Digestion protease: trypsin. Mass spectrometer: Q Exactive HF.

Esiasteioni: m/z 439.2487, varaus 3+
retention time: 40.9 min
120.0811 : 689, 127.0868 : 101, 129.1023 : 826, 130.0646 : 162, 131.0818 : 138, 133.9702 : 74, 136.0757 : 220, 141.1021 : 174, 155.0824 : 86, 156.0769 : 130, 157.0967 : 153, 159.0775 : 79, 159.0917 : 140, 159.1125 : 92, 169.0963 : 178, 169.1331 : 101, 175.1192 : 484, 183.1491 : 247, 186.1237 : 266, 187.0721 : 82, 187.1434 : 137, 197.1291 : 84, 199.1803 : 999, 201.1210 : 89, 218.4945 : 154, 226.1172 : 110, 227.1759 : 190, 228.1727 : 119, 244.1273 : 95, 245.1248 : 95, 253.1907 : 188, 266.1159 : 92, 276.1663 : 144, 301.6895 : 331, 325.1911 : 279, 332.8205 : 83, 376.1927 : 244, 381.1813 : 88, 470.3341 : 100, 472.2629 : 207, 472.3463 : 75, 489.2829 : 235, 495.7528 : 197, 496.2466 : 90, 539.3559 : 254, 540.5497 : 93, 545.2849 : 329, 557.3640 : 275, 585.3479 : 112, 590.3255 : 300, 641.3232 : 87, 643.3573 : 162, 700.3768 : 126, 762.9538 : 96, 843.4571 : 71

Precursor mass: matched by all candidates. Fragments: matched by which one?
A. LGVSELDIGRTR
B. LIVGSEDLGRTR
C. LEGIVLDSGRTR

B

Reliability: near certain
Peak labels: 199.1803 -> a(2) | 175.1192 -> y(1) | 301.6895 -> y(5)++ | 545.2849 -> y(10)++ | 489.2829 -> y(4) | 472.2629 -> y(4)-NH3 | 495.7528 -> y(9)++ | 227.1759 -> b(2) | 276.1663 -> y(2) | 700.3768 -> y(6)-NH3 | 585.3479 -> y(5)-NH3 | 226.1172 -> internal VGS-H2O | 244.1273 -> internal VGS